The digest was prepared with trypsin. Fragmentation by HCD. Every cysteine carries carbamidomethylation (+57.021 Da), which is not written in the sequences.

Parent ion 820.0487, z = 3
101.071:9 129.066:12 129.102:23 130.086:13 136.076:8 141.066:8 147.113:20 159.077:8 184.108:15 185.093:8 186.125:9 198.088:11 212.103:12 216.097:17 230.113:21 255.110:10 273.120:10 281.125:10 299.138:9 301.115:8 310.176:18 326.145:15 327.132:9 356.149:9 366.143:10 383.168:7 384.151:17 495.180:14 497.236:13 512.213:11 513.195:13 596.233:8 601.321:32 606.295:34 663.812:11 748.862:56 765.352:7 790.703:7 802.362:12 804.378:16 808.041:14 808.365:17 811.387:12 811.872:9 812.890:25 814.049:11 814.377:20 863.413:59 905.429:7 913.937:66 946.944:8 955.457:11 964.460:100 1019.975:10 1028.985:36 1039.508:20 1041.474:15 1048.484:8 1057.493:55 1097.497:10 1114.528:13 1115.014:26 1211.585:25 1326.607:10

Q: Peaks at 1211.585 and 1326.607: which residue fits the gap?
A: The interval measures 115.022 and matches aspartate (D), residue mass 115.027.

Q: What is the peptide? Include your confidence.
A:
* AGTDGETTTQGLDGLSERCAQYK | 0.90

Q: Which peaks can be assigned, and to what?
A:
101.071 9 a2
129.066 12 b2
129.102 23 y1-H2O
130.086 13 y1-NH3
136.076 8 Y immonium
141.066 8 GT-H2O internal
147.113 20 y1
159.077 8 GT internal
184.108 15 n/a
185.093 8 n/a
186.125 9 n/a
198.088 11 n/a
212.103 12 b3-H2O
216.097 17 n/a
230.113 21 b3
255.110 10 n/a
273.120 10 n/a
281.125 10 n/a
299.138 9 n/a
301.115 8 n/a
310.176 18 y2
326.145 15 n/a
327.132 9 b4-H2O
356.149 9 n/a
366.143 10 n/a
383.168 7 n/a
384.151 17 b5-H2O
495.180 14 n/a
497.236 13 n/a
512.213 11 n/a
513.195 13 b6-H2O
596.233 8 n/a
601.321 32 n/a
606.295 34 y10++
663.812 11 y11++
748.862 56 y13++
765.352 7 n/a
790.703 7 n/a
802.362 12 n/a
804.378 16 y14-NH3++
808.041 14 n/a
808.365 17 n/a
811.387 12 n/a
811.872 9 n/a
812.890 25 y14++
814.049 11 n/a
814.377 20 n/a
863.413 59 y15++
905.429 7 y16-NH3++
913.937 66 y16++
946.944 8 n/a
955.457 11 y17-H2O++
964.460 100 y17++
1019.975 10 y18-H2O++
1028.985 36 y18++
1039.508 20 n/a
1041.474 15 y8
1048.484 8 y19-H2O++
1057.493 55 y19++
1097.497 10 n/a
1114.528 13 n/a
1115.014 26 y20++
1211.585 25 y10
1326.607 10 y11

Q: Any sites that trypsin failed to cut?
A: Uncut after R18; total 1.

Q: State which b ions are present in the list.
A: b2 and b3.

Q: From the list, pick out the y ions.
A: y1, y2, y8, y10, y11, y13, y14, y15, y16, y17, y18, y19 and y20.

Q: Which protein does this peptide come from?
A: Fructose-bisphosphate aldolase C (ALDOC, P09972), residues 117 to 139.